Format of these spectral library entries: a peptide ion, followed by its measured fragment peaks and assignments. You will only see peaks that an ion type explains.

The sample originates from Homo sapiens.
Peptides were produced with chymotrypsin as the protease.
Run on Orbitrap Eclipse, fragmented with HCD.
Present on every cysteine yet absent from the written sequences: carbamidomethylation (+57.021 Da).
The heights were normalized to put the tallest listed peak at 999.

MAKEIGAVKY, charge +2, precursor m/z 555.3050
(136.0754 999) (imm. Y)
(175.0897 436) (a2)
(182.0808 587) (y1)
(200.1390 279) (int. AK)
(203.0844 209) (b2)
(228.1705 241) (int. VK)
(293.1500 179) (y2-NH3)
(310.1763 977) (y2)
(331.1799 156) (b3)
(371.1938 155) (int. EIGA)
(409.2457 159) (y3)
(442.2116 143) (b4-H2O)
(454.2665 503) (y8(2+))
(460.2226 566) (b4)
(489.7832 271) (y9(2+))
(537.3041 368) (y5)
(573.3064 257) (b5)
(650.3882 363) (y6)
(701.3668 466) (b7)
(772.4383 196) (a8)
(779.4315 578) (y7)
(782.4269 156) (b8-H2O)
(800.4345 719) (b8)
(907.5250 501) (y8)
(978.5638 405) (y9)
Assignment confidence: 99%